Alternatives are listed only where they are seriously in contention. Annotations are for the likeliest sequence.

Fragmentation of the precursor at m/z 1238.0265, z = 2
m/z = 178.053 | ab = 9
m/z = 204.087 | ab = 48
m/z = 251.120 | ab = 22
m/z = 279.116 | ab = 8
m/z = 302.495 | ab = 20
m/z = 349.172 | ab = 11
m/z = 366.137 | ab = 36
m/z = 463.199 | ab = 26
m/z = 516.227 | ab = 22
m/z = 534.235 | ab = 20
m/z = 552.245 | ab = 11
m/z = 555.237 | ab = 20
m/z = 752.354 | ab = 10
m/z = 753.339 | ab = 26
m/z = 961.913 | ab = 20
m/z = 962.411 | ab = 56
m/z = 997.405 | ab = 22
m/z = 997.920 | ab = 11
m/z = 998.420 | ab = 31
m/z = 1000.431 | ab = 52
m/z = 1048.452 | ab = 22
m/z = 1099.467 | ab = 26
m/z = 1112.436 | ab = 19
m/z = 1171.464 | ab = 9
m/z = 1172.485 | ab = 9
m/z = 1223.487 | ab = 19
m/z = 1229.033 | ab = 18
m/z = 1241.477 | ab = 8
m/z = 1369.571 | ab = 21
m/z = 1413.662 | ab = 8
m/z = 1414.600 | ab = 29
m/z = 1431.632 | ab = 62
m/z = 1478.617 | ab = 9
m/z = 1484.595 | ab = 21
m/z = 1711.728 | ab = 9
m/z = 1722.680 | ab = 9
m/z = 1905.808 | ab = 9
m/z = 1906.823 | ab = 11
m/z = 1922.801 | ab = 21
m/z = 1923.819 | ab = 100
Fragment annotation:
mz,ion
349.172,y3 +SN(+0.98)K
753.339,y6 +FQE
997.405,y8 +ED
1112.436,y9 +D
1241.477,y10 +E
1369.571,y11 +K
1484.595,y12 +D
1711.728,y14 +QV
1923.819,y16 +PD
962.411,y16++
997.920,y17++ +A
1048.452,y18++ +T
279.116,b2 +MF
552.245,b5 +TTA
1223.487,y10-H2O
1905.808,y16-H2O
463.199,b4-H2O
534.235,b5-H2O
251.120,a2
1229.033,prec-H2O++
555.237,internal PDQVD
1906.823,y16-H2O M+1
Plausible peptides:
#1 MFTTAPDQVDKEDEDFQESN(+0.98)K (high)
#2 MFTTAPDQVDKEDEDFQ(+0.98)ESNK (very low)
Modified residues: deamidation on N20
Elemental formula: C104H155N25O43S
Calculated monoisotopic mass: 2474.0431 Da
Matched intensity: 53%
Protein match: Ceruloplasmin (CP, P00450)
Order not shown by the fragments: M1-F2, P6-D7, Q8-V9, E14-D15, F16-E18, S19-K21

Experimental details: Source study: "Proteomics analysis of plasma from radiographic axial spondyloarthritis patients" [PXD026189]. The sample analysed here came from Homo sapiens. Conditions of this sample: material: depleted plasma; time: baseline; treatment: none (pre-treatment); clinical group: axial spondyloarthritis, responder. Proteins were digested with trypsin. Recorded on Q Exactive HF.